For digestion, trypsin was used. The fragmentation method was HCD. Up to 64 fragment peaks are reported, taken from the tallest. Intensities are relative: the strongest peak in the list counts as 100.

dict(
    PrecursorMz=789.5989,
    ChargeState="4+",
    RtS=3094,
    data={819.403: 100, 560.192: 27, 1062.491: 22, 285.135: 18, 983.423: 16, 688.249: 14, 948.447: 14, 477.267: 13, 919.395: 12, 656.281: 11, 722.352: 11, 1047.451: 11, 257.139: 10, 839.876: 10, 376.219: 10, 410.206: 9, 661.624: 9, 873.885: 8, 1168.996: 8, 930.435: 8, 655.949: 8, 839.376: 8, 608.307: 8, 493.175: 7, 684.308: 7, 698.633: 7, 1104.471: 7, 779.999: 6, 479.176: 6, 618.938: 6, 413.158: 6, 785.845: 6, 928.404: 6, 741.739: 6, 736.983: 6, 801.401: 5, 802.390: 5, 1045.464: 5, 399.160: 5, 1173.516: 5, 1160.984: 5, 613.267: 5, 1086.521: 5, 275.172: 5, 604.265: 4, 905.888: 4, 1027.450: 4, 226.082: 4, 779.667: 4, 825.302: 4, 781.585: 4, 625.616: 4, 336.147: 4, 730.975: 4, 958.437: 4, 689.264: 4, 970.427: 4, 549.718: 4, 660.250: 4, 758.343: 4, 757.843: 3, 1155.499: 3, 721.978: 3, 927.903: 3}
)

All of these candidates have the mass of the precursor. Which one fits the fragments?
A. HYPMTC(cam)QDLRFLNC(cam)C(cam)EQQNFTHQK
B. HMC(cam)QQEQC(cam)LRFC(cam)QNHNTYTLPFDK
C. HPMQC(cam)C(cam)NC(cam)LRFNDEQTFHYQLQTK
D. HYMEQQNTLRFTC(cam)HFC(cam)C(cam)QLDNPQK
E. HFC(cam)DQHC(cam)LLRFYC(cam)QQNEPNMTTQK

Option: E; peptide: HFC(cam)DQHC(cam)LLRFYC(cam)QQNEPNMTTQK.

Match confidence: almost certain, 99%
Peak assignments: 819.40 [y7]; 560.19 [b4]; 1062.49 [y9]; 285.14 [b2]; 983.42 [b14++]; 688.25 [b5]; 948.45 [y8]; 477.27 [y4]; 919.40 [b13++]; 656.28 [b14+++ isotope]; 722.35 [y6]; 1047.45 [b15++]; 257.14 [a2]; 839.88 [b12++ isotope]; 376.22 [y3]; 410.21 [y7++]; 1169.00 [b17++]; 930.44 [y8-H2O]; 655.95 [b14+++]; 839.38 [b12++]; 608.31 [y5]; 493.18 [b7++]; 684.31 [b10++]; 698.63 [b15+++]; 1104.47 [b16++]; 780.00 [b17+++ isotope]; 413.16 [b6++]; 801.40 [y7-H2O]; 1045.46 [y9-NH3]; 1173.52 [y10-NH3]; 613.27 [b13+++]; 275.17 [y2]; 779.67 [b17+++]; 825.30 [b6]; 549.72 [b8++]; 758.34 [b11++ isotope]; 757.84 [b11++]